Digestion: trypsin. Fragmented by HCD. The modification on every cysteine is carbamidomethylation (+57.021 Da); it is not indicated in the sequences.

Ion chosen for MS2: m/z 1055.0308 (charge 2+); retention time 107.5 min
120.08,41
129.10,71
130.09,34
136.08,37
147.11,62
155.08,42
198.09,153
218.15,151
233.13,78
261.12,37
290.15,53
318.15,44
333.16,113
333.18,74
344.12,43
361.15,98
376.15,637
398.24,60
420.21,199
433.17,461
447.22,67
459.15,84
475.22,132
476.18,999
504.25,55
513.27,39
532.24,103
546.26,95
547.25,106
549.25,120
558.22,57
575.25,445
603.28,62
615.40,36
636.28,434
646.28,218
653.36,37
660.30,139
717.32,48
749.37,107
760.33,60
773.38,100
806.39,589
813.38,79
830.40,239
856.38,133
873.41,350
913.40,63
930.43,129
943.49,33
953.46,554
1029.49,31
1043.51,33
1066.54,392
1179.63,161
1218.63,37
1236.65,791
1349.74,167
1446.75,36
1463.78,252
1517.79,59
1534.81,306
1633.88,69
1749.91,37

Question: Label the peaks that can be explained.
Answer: 147.11 = y1; 218.15 = y2; 333.18 = y3; 420.21 = y4; 549.25 = y5; 636.28 = y6; 749.37 = y7; 806.39 = y8; 953.46 = y9; 1066.54 = y10; 1179.63 = y11; 1236.65 = y12; 1349.74 = y13; 1463.78 = y14; 1534.81 = y15; 1633.88 = y16; 198.09 = b2; 361.15 = b3; 476.18 = b4; 575.25 = b5; 646.28 = b6; 760.33 = b7; 873.41 = b8; 930.43 = b9; 1043.51 = b10; 129.10 = y1-H2O; 130.09 = y1-NH3; 1218.63 = y12-H2O; 1446.75 = y14-NH3; 1517.79 = y15-NH3; 856.38 = b8-NH3; 913.40 = b9-NH3; 333.16 = a3; 547.25 = a5; 233.13 = int(PY-CO); 261.12 = int(PY); 376.15 = int(PYD); 398.24 = int(VANL); 475.22 = int(PYDV); 546.26 = int(PYDVA); 660.30 = int(PYDVAN); 120.08 = imm. F; 136.08 = imm. Y

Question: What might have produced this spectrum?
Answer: [Carbamyl]-GPYDVANLGLLFGLSESDAK (high)